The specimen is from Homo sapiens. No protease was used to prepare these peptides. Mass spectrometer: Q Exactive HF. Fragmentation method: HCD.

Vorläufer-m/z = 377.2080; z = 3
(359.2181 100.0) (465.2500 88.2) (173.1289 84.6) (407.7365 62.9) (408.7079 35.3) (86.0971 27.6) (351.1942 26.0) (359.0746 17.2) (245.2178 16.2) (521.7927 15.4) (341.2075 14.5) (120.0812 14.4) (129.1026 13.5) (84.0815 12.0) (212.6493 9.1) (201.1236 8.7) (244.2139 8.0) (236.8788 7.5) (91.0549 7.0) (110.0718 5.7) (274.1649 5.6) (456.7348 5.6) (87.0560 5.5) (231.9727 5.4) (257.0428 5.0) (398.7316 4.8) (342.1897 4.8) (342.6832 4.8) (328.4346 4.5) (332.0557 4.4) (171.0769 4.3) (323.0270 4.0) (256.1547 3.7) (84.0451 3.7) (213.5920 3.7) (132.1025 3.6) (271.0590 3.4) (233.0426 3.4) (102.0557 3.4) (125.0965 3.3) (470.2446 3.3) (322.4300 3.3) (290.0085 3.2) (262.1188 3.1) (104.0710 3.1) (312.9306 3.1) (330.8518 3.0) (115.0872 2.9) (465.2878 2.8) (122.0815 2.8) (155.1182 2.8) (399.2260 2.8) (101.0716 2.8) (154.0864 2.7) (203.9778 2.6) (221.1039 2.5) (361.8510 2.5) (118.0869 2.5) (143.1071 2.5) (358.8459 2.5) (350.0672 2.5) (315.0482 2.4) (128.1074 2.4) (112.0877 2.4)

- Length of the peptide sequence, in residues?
  The peptide is 9 residues long.

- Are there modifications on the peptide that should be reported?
  The answer is no.

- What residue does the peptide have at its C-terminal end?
  The residue is leucine or isoleucine (L/I).

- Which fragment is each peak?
  132.1025 y1, 407.7365 y6^2, 465.2500 y7^2, 521.7927 y8^2, 201.1236 b2, 399.2260 y6-NH3^2, 456.7348 y7-NH3^2, 173.1289 a2, 84.0451 imm(Q-NH3), 86.0971 imm(L/I), 87.0560 imm(N), 101.0716 imm(Q), 112.0877 imm(R-NH3)

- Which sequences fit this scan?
  #1 SLDQRNQRL [confident]

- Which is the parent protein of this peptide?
  COP9 signalosome complex subunit 7a (COPS7A, Q9UBW8), residues 144 to 152.

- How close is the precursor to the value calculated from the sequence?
  With a calculated m/z of 377.2073, the error comes to +1.9 ppm.

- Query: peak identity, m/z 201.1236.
  That's b2 at m/z 201.1236, in other words the first 2 residues (SL), charge 1+.

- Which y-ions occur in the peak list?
  y1, y6, y7 and y8.